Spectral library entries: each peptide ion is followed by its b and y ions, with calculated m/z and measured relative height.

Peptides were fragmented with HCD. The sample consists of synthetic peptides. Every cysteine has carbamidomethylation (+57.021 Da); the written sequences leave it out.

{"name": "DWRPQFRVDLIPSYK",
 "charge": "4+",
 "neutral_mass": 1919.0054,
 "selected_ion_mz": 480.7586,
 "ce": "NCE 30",
 "mz": [600.7991, 657.3411, 494.2609, 247.6341, 543.2856, 540.3070, 397.2082, 310.1761, 147.1128, 713.8831, 476.2578, 602.3334, 400.8685, 731.9062, 458.2146, 302.1135, 413.2362, 488.2733, 229.6110],
 "intensity": [1000, 752, 648, 230, 199, 158, 130, 126, 119, 106, 70, 68, 30, 19, 18, 17, 15, 14, 9],
 "label": ["b9++", "b10++", "y4", "y4++", "b8++", "y13+++", "y3", "y2", "y1", "b11++", "b11+++", "y14+++", "b9+++", "y12++", "b3", "b2", "y10+++", "y12+++", "b3++"]}

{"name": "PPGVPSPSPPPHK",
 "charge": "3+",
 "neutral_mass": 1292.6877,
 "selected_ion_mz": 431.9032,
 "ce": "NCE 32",
 "mz": [575.3300, 535.2875, 478.2773, 351.2027, 147.1128, 381.2245, 288.1686, 719.3723, 662.3621, 380.2110, 191.1159],
 "intensity": [1000, 867, 671, 617, 524, 313, 239, 175, 165, 138, 104],
 "label": ["y5", "b6", "y4", "b4", "y1", "y3", "y5++", "b8", "y6", "y7++", "y3++"]}

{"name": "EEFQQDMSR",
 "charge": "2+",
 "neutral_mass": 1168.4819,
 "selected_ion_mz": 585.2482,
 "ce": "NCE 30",
 "mz": [636.2770, 911.4040, 508.2184, 764.3356, 393.1915, 259.0925, 262.1510, 175.1190, 456.2056],
 "intensity": [1000, 688, 578, 558, 300, 290, 241, 212, 171],
 "label": ["y5", "y7", "y4", "y6", "y3", "b2", "y2", "y1", "y7++"]}

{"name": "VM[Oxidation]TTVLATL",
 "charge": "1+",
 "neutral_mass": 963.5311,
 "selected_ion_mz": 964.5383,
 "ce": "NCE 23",
 "mz": [732.3961, 548.2748, 661.3589, 833.4437, 449.2065, 247.1111, 718.4345, 348.1588, 516.3392, 617.3868],
 "intensity": [1000, 732, 647, 604, 248, 118, 84, 83, 65, 42],
 "label": ["b7", "b5", "b6", "b8", "b4", "b2", "y7", "b3", "y5", "y6"]}

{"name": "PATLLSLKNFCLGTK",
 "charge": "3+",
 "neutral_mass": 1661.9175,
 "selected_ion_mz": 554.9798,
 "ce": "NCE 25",
 "mz": [747.9211, 783.4396, 169.0972, 640.8552, 839.4080, 584.3132, 697.3972, 484.2551, 270.1448, 725.3651, 578.2966, 383.2289, 540.7972, 496.3130, 147.1128, 967.5030, 305.1819, 418.2660, 696.4291, 420.2076, 469.7871, 824.5240, 1167.6190, 248.1605, 412.7657],
 "intensity": [1000, 618, 270, 232, 191, 151, 146, 83, 82, 73, 62, 60, 59, 54, 50, 34, 33, 30, 28, 28, 23, 21, 19, 17, 13],
 "label": ["y13++", "y14++", "b2", "y11++", "y7", "y10++", "y12++", "y8++", "b3", "y6", "y5", "b4", "y9++", "b5", "y1", "y8", "y3", "y4", "b7", "y7++", "b9++", "b8", "y10", "y2", "b8++"]}